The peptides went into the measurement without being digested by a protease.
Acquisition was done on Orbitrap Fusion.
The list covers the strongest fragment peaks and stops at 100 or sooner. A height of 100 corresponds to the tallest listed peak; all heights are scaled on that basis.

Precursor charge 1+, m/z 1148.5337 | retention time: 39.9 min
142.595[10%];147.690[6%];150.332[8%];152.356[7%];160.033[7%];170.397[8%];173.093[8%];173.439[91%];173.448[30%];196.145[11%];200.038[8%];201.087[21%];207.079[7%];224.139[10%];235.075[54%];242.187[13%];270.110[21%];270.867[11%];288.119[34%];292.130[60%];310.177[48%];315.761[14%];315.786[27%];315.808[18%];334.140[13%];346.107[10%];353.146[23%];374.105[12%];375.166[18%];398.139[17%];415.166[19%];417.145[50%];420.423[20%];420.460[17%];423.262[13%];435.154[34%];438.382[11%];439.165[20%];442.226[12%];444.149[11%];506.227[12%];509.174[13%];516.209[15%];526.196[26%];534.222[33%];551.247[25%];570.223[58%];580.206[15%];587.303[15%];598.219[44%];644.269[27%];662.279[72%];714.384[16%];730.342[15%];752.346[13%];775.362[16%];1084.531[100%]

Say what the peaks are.
y2 (310.18), y3 (423.26), y5 (714.38), b2 (201.09), b3 (288.12), b4 (435.15), b5 (598.22), b4-H2O (417.15), b5-CH4SO (534.22), b5-H2O (580.21), b6-CH4SO (662.28), b7-CH4SO (775.36), a2 (173.09), a5 (570.22), prec-CH4SO (1084.53), SM(ox)Y internal (398.14), M(ox)YQ internal (439.17), SM(ox)YQ internal (526.20)

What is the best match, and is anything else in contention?
AESM(ox)YQIKY 99%